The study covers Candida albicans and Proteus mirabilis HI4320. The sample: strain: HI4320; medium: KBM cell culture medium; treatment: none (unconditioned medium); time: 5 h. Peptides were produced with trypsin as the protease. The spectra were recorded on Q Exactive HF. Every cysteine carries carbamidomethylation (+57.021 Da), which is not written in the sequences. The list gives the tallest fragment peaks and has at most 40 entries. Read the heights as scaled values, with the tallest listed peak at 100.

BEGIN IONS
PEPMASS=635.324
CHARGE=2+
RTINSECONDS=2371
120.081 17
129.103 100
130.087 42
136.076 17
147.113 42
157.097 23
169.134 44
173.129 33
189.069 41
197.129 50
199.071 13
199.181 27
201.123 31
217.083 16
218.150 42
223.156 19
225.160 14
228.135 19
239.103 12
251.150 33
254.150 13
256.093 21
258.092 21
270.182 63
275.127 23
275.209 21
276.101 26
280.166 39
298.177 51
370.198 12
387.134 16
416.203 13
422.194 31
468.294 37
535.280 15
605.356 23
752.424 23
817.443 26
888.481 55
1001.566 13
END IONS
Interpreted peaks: 129.103 y1-H2O; 147.113 y1; 130.087 y1-NH3; 218.150 y2; 189.069 b2; 468.294 y4; 422.194 internal-FHH; 201.123 y2-NH3; 276.101 b3; 752.424 y6; 605.356 y5; 258.092 b3-H2O; 120.081 immonium F; 387.134 b4-H2O; 535.280 internal-IFHH
Shortlist:
#1 MGSEIFHHLAK (confidence 0.99)
Modifications: none
Elemental formula: C57H88N16O15S
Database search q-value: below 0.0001
Source protein: Enolase (eno, B4EUF7)
Species: Proteus mirabilis